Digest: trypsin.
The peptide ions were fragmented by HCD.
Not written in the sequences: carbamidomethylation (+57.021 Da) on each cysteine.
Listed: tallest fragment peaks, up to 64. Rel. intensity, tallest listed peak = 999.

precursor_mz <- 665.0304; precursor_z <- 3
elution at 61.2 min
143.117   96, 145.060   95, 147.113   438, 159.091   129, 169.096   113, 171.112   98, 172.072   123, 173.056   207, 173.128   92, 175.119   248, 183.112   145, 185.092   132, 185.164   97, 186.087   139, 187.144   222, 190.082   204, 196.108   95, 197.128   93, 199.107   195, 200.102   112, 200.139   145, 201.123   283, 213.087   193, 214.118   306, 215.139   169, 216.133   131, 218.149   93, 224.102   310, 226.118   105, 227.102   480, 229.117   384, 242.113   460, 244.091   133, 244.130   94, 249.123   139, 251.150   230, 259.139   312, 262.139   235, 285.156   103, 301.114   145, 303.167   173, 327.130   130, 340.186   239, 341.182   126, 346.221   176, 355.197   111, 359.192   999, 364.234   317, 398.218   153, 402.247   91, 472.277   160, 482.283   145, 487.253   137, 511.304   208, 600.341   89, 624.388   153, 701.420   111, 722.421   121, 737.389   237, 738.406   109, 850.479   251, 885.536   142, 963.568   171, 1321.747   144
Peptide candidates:
* SK(carb)LDGQPELFIHIIPDK | likely
* (carb)-SKLDGQPELFIHIIPDK | unlikely
Too few site-determining ions to place the modification firmly.
Peak annotations, taking the likeliest candidate: y_1 147.113 | b_2-NH3 242.113 | b_4²⁺ 244.130 | b_2 259.139 | y_2 262.139 | internal DGQ 301.114 | internal PEL 340.186 | y_3-H2O 341.182 | b_3-NH3 355.197 | y_3 359.192 | internal IHI 364.234 | internal FIH 398.218 | y_4 472.277 | b_4 487.253 | internal LFIH 511.304 | internal PELFI 600.341 | y_6 722.421 | y_11 1321.747